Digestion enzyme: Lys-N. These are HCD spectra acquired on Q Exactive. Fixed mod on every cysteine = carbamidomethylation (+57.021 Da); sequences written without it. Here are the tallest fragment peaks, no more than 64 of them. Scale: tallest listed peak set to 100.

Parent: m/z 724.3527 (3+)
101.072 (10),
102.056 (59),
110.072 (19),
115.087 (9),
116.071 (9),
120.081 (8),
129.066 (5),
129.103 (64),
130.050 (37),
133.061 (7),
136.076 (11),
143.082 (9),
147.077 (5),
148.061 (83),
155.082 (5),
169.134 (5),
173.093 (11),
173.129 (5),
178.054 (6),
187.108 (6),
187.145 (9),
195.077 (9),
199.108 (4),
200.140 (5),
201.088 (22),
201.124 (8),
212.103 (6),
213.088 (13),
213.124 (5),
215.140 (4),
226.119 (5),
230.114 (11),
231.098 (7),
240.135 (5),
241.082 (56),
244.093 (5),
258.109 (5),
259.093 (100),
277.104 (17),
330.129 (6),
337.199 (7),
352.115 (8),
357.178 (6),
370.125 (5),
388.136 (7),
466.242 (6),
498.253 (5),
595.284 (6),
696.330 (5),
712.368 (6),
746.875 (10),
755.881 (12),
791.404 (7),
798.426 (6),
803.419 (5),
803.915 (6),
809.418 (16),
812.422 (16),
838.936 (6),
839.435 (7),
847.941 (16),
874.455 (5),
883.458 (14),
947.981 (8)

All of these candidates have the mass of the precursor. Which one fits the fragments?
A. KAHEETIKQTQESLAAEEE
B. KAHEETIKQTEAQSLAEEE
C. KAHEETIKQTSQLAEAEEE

KAHEETIKQTQESLAAEEE, candidate A. Count of matched b and y ions: 14 for A, 12 for B and 11 for C.

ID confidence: almost certain
Fragment assignments: 148.061 = y1 | 277.104 = y2 | 200.140 = b2 | 337.199 = b3 | 466.242 = b4 | 595.284 = b5 | 696.330 = b6 | 809.418 = b7 | 712.368 = b12^2+ | 755.881 = b13^2+ | 812.422 = b14^2+ | 847.941 = b15^2+ | 883.458 = b16^2+ | 947.981 = b17^2+ | 130.050 = y1-H2O | 259.093 = y2-H2O | 388.136 = y3-H2O | 791.404 = b7-H2O | 746.875 = b13-H2O^2+ | 803.419 = b14-H2O^2+ | 803.915 = b14-NH3^2+ | 838.936 = b15-H2O^2+ | 839.435 = b15-NH3^2+ | 874.455 = b16-H2O^2+ | 115.087 = internal-AA-CO | 143.082 = internal-AA | 173.093 = internal-AE-CO | 173.129 = internal-SL-CO | 187.145 = internal-TI-CO | 201.088 = internal-AE | 201.124 = internal-SL | 212.103 = internal-QT-H2O | 213.088 = internal-ET-H2O | 215.140 = internal-TI | 230.114 = internal-QT | 231.098 = internal-ET | 258.109 = internal-QE | 330.129 = internal-AEE | 101.072 = imm. Q | 102.056 = imm. E | 110.072 = imm. H